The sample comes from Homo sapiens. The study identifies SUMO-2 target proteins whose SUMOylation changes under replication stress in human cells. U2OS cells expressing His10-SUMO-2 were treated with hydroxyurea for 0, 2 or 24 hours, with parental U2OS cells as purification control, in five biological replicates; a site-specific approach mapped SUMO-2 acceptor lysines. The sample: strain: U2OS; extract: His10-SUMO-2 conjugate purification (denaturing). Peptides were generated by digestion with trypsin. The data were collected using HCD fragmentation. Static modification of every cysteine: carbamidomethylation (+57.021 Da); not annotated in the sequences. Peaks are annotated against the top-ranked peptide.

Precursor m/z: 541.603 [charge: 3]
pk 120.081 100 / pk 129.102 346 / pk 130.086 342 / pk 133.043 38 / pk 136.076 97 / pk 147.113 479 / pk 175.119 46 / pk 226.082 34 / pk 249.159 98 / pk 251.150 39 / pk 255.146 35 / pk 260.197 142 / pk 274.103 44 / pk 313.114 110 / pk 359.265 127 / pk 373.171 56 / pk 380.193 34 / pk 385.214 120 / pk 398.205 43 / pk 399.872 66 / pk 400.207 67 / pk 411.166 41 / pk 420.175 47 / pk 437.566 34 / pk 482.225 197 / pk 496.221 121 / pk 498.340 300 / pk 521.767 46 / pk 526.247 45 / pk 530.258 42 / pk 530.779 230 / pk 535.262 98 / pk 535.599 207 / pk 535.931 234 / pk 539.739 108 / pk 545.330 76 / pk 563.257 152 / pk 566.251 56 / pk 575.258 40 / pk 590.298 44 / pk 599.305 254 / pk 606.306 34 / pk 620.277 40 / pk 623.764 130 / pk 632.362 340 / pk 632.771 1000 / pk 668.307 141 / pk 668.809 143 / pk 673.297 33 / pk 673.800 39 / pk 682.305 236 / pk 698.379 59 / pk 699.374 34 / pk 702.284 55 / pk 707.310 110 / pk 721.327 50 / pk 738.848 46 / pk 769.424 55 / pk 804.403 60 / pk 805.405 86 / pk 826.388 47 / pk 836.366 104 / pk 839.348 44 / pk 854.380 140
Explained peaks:
y1: 147.113
y2: 260.197
y3: 359.265
y5: 545.330
y6: 632.362
y7: 769.424
y7(2+): 385.214
y10(2+): 530.779
y11(2+): 599.305
y12(3+): 437.566
b2: 226.082
b3: 313.114
b5: 563.257
b6: 620.277
b7: 707.310
b8: 854.380
b9(2+): 496.221
b10(2+): 539.739
b11(2+): 575.258
b12(2+): 632.771
b13(2+): 682.305
b14(2+): 738.848
y1-H2O: 129.102
y1-NH3: 130.086
y10-H2O(2+): 521.767
y11-H2O(2+): 590.298
b8-H2O: 836.366
b11-H2O(2+): 566.251
b12-H2O(2+): 623.764
b13-H2O(2+): 673.297
a5: 535.262
a8: 826.388
precursor-H2O(3+): 535.599
precursor-NH3(3+): 535.931
LH internal: 251.150
SAD internal: 274.103
SADV internal: 373.171
imm F: 120.081
b13-H2O(2+)+i: 673.800
Candidate: [-17.0265]-QNSLHGSFHSADVLK (0.99)
Modifications: cyclisation to pyroglutamate on the N-terminus; Monoisotopic mass: 1621.7849 Da; Bonds covered: 13 of 14; Protein: BMP-2-inducible protein kinase (BMP2K, Q9NSY1); Position in protein: 1105-1119; Taxon: Homo sapiens; Order not fixed by the main ion series: Q1-N2